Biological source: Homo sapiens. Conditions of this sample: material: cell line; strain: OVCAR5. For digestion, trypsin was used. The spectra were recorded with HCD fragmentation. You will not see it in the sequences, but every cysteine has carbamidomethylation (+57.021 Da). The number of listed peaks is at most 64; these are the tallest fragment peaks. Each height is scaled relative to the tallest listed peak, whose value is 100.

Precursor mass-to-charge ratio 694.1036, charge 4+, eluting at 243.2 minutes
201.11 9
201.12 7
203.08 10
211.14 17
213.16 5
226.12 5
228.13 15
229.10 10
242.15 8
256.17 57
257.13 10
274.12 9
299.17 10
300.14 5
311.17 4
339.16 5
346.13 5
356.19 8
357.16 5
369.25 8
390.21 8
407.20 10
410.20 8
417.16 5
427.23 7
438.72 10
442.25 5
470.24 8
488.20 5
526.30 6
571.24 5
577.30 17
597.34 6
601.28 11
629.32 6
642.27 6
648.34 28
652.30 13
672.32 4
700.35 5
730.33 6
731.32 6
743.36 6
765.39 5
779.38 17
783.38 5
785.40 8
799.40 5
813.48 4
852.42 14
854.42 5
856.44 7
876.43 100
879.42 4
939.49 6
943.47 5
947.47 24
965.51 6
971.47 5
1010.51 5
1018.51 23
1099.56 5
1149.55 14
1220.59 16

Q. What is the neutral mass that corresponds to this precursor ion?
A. (m/z − 1.00728) × 4 = 2772.385 Da.

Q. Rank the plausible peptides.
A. GVVISEEAATAAVQGAVAMAAPMAGLMEK (prob. 0.99)

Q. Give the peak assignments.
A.
* 201.11 = PM-28 internal
* 201.12 = IS internal
* 203.08 = AM internal
* 213.16 = VI internal
* 228.13 = VQ internal
* 229.10 = PM internal
* 242.15 = AAV internal
* 256.17 = b3
* 257.13 = QGA internal
* 274.12 = AMA internal
* 299.17 = AVQ internal
* 300.14 = APM internal
* 346.13 = SEE internal
* 356.19 = AVQG internal
* 357.16 = PMAG internal
* 369.25 = b4
* 407.20 = y3
* 417.16 = SEEA internal
* 438.72 = y8^2+
* 470.24 = PMAGL internal
* 577.30 = y5
* 601.28 = PMAGLM internal
* 648.34 = y6
* 779.38 = y7
* 785.40 = b8
* 856.44 = b9
* 876.43 = y8
* 947.47 = y9
* 1010.51 = b11-18
* 1018.51 = y10
* 1099.56 = b12
* 1149.55 = y11
* 1220.59 = y12

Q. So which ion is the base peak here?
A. m/z: 876.43 | Ion: y8 | Description: the last 8 residues (PMAGLMEK), charge 1+

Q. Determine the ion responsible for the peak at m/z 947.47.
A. m/z 947.47, ion y9, the last 9 residues (APMAGLMEK), charge 1+.

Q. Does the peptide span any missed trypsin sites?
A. None were missed.